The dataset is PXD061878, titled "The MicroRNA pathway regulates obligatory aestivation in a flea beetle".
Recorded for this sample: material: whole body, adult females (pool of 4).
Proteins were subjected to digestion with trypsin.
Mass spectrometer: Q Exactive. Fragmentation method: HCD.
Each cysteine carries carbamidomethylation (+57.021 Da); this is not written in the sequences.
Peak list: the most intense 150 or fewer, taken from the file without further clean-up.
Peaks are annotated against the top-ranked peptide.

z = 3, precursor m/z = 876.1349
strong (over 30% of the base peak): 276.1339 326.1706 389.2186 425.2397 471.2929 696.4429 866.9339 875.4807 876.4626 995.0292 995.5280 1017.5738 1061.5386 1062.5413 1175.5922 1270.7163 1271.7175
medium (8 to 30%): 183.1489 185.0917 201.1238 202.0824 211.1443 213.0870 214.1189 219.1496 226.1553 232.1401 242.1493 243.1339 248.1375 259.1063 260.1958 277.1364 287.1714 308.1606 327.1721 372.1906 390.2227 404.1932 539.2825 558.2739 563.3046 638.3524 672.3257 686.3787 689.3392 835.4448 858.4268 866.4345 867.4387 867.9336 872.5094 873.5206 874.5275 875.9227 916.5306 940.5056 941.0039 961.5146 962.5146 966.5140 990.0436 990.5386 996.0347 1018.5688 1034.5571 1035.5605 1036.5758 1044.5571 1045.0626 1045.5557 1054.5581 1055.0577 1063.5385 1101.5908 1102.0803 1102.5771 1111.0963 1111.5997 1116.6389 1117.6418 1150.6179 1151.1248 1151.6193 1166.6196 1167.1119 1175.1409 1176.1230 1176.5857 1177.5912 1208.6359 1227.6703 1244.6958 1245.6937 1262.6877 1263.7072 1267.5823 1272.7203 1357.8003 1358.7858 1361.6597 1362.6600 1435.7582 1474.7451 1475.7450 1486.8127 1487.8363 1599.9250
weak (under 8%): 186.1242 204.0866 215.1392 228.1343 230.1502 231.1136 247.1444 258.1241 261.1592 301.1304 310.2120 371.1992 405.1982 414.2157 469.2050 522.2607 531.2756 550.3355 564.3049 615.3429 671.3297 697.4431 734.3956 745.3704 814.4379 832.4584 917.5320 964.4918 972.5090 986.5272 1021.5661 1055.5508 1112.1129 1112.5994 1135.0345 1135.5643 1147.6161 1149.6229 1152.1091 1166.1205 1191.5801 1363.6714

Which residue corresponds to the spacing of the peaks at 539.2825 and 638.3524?
A residue mass of 99.0684, that of valine (V), matches the observed gap of 99.0699.

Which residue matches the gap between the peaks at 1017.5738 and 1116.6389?
Gap: 99.0651 | Match: valine (V) | Residue mass: 99.0684

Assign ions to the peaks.
260.1958 [y2]; 471.2929 [y4]; 696.4429 [y6]; 916.5306 [y8]; 1017.5738 [y9]; 1116.6389 [y10]; 1244.6958 [y11]; 1357.8003 [y12]; 1486.8127 [y13]; 1599.9250 [y14]; 966.5140 [y18^2]; 995.0292 [y19^2]; 1044.5571 [y20^2]; 1101.5908 [y21^2]; 213.0870 [b2]; 326.1706 [b3]; 425.2397 [b4]; 539.2825 [b5]; 638.3524 [b6]; 1227.6703 [y11-NH3]; 986.5272 [y19-NH3^2]; 1035.5605 [y20-H2O^2]; 308.1606 [b3-H2O]; 522.2607 [b5-NH3]; 734.3956 [b8-H2O]; 1175.5922 [b23-NH3^2]; 185.0917 [a2]; 202.0824 [int. GGS]; 214.1189 [int. VGG]; 259.1063 [int. GGSG]; 310.2120 [int. PIV]; 550.3355 [int. PKPNI]; 327.1721 [b3 iso1]; 697.4431 [y6 iso1]; 917.5320 [y8 iso1]; 995.5280 [y19^2 iso1]; 996.0347 [y19^2 iso2]; 1018.5688 [y9 iso1]; 1045.0626 [y20^2 iso1]; 1045.5557 [y20^2 iso2]; 1117.6418 [y10 iso1]; 1245.6937 [y11 iso1]

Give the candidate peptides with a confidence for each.
DPIVNVGGSGMLELQVTGYPKPNIK (0.99)
Another precursor seems to contribute: QFLWNPETNQFLGR, charge 2, m/z 875.44; its peaks: 232.1401 [y2]; 276.1339 [b2]; 389.2186 [b3]; 689.3392 [b5]; 835.4448 [y7]; 964.4918 [y8]; 1061.5386 [y9]; 1361.6597 [y11]; 1474.7451 [y12]